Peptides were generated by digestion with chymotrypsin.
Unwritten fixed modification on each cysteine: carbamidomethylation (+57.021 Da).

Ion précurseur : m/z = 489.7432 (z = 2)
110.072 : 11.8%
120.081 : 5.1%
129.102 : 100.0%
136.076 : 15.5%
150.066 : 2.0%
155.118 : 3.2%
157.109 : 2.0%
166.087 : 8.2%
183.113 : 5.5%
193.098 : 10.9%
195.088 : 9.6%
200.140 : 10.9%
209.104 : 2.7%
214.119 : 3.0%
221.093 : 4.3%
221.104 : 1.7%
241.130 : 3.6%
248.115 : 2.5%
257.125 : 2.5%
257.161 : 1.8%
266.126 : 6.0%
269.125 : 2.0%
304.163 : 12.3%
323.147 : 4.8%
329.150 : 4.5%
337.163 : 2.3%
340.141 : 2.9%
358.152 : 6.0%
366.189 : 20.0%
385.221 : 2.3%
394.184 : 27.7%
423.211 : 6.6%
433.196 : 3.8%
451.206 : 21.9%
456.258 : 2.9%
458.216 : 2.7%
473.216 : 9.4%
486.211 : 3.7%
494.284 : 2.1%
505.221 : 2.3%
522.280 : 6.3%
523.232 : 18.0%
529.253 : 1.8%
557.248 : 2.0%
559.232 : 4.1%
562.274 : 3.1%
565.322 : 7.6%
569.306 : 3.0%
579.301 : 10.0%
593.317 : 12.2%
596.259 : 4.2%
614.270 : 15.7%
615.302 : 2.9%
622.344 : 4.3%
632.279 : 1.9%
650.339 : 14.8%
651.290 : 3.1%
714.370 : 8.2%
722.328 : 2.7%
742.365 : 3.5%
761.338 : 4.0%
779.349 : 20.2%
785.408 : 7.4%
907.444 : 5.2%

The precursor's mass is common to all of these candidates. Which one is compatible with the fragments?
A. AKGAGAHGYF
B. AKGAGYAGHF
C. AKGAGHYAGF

The answer is A. Compare the matched b and y ions: 13 for A, 8 for B and 9 for C.

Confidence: 0.99
Fragment matches: 779.349 y8+ | 523.232 y4+ | 136.076 imm. Y | 650.339 b8+ | 593.317 b7+ | 110.072 imm. H | 200.140 b2+ | 166.087 y1+ | 565.322 a7+ | 266.126 internal-GAH | 358.152 internal-HGY | 183.113 b2-NH3+ | 907.444 y9+ | 120.081 imm. F | 323.147 internal-GAHG | 329.150 y2+ | 622.344 a8+ | 651.290 y6+ | 456.258 b6+ | 722.328 y7+ | 257.125 internal-GAGA | 505.221 y4-H2O+ | 337.163 internal-AGAH | 385.221 b5+ | 257.161 b3+